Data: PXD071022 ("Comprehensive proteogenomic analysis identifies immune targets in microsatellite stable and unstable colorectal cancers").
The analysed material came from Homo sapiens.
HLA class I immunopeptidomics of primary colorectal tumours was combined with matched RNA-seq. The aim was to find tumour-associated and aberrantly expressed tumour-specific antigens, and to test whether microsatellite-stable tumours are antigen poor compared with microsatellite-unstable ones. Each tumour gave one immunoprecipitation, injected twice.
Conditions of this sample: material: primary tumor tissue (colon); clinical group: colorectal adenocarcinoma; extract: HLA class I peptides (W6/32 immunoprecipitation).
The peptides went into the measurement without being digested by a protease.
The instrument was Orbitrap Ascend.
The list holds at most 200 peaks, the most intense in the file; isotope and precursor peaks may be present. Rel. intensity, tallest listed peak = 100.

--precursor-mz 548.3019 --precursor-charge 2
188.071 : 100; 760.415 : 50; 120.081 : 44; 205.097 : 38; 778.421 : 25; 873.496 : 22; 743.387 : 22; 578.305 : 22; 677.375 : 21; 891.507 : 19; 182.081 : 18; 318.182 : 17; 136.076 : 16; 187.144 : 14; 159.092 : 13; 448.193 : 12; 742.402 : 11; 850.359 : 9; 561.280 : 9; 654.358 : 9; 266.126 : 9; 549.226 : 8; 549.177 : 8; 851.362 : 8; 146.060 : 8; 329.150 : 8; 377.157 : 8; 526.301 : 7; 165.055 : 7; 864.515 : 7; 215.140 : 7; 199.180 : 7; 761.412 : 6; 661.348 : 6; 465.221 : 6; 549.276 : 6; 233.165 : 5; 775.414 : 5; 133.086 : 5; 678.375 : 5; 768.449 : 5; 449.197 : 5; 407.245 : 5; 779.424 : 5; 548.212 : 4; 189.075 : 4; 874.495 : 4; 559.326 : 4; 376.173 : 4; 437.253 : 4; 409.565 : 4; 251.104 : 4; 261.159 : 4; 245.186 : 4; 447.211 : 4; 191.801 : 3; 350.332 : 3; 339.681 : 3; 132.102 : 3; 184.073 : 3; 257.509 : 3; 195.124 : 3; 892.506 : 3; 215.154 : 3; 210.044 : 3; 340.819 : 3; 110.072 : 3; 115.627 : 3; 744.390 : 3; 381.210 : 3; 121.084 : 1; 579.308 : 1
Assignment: QHQALVTLW [very high, 99%]
Chemical formula: C51H78N14O13 | Monoisotopic mass: 1094.5873 Da | Bond coverage: 6 of 8 | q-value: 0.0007 | Protein's organism: Homo sapiens | Neutral mass: 1094.589 Da
Peak annotations:
m/z 110.072: imm H
m/z 159.092: imm W
m/z 187.144: internal-TL-CO
m/z 205.097: y1
m/z 215.140: internal-TL
m/z 266.126: b2
m/z 318.182: y2
m/z 376.173: b3-H2O
m/z 377.157: b3-NH3
m/z 437.253: b8-H2O++
m/z 447.211: b4-H2O
m/z 448.193: b4-NH3
m/z 449.197: b4-NH3 isotope
m/z 465.221: b4
m/z 561.280: b5-NH3
m/z 578.305: b5
m/z 579.308: b5 isotope
m/z 677.375: b6
m/z 678.375: b6 isotope
m/z 760.415: b7-H2O
m/z 761.412: b7-H2O isotope
m/z 778.421: b7
m/z 779.424: b7 isotope
m/z 873.496: b8-H2O
m/z 874.495: b8-H2O isotope
m/z 891.507: b8
m/z 892.506: b8 isotope